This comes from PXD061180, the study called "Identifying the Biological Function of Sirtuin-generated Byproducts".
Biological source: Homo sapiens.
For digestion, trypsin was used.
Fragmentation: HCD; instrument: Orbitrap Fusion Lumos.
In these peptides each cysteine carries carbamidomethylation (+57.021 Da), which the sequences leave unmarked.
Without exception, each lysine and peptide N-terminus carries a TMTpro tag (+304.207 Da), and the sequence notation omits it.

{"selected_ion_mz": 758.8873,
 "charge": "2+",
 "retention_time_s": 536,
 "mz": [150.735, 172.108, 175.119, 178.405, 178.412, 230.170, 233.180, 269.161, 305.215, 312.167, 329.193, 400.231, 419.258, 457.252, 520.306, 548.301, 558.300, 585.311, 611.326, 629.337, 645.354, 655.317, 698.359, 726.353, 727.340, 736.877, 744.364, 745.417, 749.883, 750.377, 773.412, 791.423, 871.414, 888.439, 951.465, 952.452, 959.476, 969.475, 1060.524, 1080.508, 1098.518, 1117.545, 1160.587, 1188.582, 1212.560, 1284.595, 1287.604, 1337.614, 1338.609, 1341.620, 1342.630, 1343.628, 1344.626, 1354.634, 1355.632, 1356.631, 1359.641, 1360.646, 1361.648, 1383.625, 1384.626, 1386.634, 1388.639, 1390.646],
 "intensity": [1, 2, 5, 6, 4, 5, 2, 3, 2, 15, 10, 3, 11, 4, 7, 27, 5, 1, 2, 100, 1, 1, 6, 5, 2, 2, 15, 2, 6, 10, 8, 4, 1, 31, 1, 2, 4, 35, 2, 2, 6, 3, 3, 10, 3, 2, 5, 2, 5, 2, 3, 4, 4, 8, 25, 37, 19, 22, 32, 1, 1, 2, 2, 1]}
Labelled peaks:
m/z 175.119: y1 +R
m/z 329.193: y3 +PG
m/z 400.231: y4 +A
m/z 457.252: y5 +G
m/z 558.300: y6 +T
m/z 629.337: y7 +A
m/z 744.364: y8 +N(+0.98)
m/z 969.475: y10 +PQ
m/z 1098.518: y11 +E
m/z 419.258: b1 +N
m/z 548.301: b2 +E
m/z 645.354: b3 +P
m/z 773.412: b4 +Q
m/z 888.439: b5 +N(+0.98)
m/z 959.476: b6 +A
m/z 1060.524: b7 +T
m/z 1117.545: b8 +G
m/z 1188.582: b9 +A
m/z 312.167: y3-NH3
m/z 611.326: y7-H2O
m/z 726.353: y8-H2O
m/z 727.340: y8-NH3
m/z 951.465: y10-H2O
m/z 952.452: y10-NH3
m/z 1080.508: y11-H2O
m/z 871.414: b5-NH3
m/z 520.306: a2
m/z 745.417: a4
m/z 1160.587: a9
m/z 749.883: p-H2O++
m/z 750.377: p-NH3++
m/z 305.215: cleaved tag
Interpretation: NEPQN(+0.98)ATGAPGR - 99%
Modifications: deamidation on N5 | Calculated mass: 1515.7602 Da | Precursor mass error: -0.1 ppm | Explained intensity: 61% | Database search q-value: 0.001 | Taxon: Homo sapiens | Measured neutral mass: 1515.760 Da